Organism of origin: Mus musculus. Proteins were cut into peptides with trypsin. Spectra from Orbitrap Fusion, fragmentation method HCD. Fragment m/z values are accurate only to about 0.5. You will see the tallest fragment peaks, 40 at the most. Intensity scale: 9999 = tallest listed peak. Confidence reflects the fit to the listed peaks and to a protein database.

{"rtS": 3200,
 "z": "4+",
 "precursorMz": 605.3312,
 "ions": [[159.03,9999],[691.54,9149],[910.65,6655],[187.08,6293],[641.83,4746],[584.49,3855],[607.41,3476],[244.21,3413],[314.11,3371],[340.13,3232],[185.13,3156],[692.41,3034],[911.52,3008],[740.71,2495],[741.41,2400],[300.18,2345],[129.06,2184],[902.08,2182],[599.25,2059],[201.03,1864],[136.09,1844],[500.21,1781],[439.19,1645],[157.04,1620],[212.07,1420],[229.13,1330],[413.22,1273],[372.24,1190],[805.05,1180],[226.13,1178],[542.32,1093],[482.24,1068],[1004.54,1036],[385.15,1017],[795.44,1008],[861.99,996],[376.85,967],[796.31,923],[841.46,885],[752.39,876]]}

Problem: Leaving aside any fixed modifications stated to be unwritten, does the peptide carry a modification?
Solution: No.

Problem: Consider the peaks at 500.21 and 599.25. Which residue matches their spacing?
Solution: The gap amounts to 99.04; the matching residue is valine (V) at residue mass 99.07.

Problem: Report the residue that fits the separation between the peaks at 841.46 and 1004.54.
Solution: Peak-to-peak difference 163.08; matches tyrosine (Y), residue mass 163.06.

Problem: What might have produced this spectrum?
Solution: SVLAEVPNQVVDYYNGKGIKPK
How sure: very strong

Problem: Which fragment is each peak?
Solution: {"y1-H2O": 129.06, "imm(Y)": 136.09, "a2": 159.03, "b2": 187.08, "y2-H2O": 226.13, "y2": 244.21, "b3": 300.18, "y3": 372.24, "b5-H2O": 482.24, "b5": 500.21, "y5": 542.32, "y10++": 584.49, "b6": 599.25, "y16+++": 607.41, "y11++": 641.83, "y12++": 691.54, "y13++": 740.71, "y14++": 805.05, "y8": 841.46, "y15++": 861.99, "y16++": 910.65, "y9": 1004.54}

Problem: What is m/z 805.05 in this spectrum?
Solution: The peak at m/z 805.05 belongs to y14++, i.e. the last 14 residues (QVVDYYNGKGIKPK), charge 2+.

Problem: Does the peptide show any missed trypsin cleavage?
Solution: n = 1; after K17.